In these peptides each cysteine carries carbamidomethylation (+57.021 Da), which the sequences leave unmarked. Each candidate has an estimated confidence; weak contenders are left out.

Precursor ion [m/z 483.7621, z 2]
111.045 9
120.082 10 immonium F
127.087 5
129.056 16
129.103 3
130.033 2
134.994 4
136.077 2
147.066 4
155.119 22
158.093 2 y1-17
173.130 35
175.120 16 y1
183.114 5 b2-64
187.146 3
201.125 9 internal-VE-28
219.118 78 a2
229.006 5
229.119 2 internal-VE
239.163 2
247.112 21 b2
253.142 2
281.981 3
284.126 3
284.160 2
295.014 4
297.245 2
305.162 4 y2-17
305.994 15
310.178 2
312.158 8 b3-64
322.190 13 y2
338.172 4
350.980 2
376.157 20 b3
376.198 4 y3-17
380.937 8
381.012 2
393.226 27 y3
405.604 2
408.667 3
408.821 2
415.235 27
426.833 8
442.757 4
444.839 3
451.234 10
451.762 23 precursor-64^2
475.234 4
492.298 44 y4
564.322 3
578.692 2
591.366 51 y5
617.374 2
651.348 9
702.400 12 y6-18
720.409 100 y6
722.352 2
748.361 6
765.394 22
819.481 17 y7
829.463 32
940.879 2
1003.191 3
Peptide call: M[Oxidation]VEVVAFR, near certain
Mods: oxidation on M1; Chemical formula: C43H71N11O12S; Precursor error: +9.5 ppm; From protein: Histone-lysine N-methyltransferase SETD1B (SETD1B, Q9UPS6); Location: 884-891; Species: Homo sapiens; Residues the ladder does not order: none

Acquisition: organism=Homo sapiens. Cleaved with trypsin. Precursor fragmentation: HCD.